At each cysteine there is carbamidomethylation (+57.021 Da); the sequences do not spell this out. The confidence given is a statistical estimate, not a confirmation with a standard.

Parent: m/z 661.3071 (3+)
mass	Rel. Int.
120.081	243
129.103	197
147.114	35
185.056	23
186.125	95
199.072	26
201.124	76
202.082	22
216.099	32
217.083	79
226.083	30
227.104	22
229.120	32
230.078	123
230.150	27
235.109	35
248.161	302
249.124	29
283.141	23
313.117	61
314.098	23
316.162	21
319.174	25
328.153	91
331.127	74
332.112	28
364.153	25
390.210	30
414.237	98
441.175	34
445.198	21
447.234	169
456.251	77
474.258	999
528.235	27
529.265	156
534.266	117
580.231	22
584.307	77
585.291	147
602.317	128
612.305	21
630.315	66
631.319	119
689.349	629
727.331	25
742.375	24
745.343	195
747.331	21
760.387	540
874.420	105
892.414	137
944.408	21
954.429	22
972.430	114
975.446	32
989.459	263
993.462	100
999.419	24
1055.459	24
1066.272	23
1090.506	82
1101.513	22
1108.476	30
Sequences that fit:
  GKDLDTDFTN[+0.9840]NASQPETK (moderate)
  GKDLDTDFTNN[+0.9840]ASQPETK (very weak)
The fragments leave the site open.
Source protein: Carboxypeptidase D (CPD, O75976)
Position in protein: 1060-1077
Protein's organism: Homo sapiens
Observed mass: 1980.899 Da
Peak annotations for the leading candidate:
147.114 y1
248.161 y2
474.258 y4
602.317 y5
689.349 y6
760.387 y7
989.459 y9
1090.506 y10
727.331 y13(2+)
186.125 b2
414.237 b4
529.265 b5
630.315 b6
745.343 b7
892.414 b8
993.462 b9
1108.476 b10
129.103 y1-H2O
230.150 y2-H2O
456.251 y4-H2O
229.120 y4-NH3(2+)
584.307 y5-H2O
585.291 y5-NH3
742.375 y7-H2O
972.430 y9-NH3
954.429 y17-NH3(2+)
283.141 b3-H2O
612.305 b6-H2O
975.446 b9-H2O
199.072 internal-DT-H2O
202.082 internal-N[+0.9840]N-CO
216.099 internal-SQ
217.083 internal-DT
227.104 internal-PE
230.078 internal-N[+0.9840]N
249.124 internal-FT
313.117 internal-TN[+0.9840]N-H2O
314.098 internal-DTD-H2O
328.153 internal-PET
331.127 internal-TN[+0.9840]N
332.112 internal-DTD
364.153 internal-TDF
445.198 internal-DLDT
120.081 F immonium

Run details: The origin of the sample is Homo sapiens. Protease for the digest: trypsin. How were the ions fragmented? By HCD.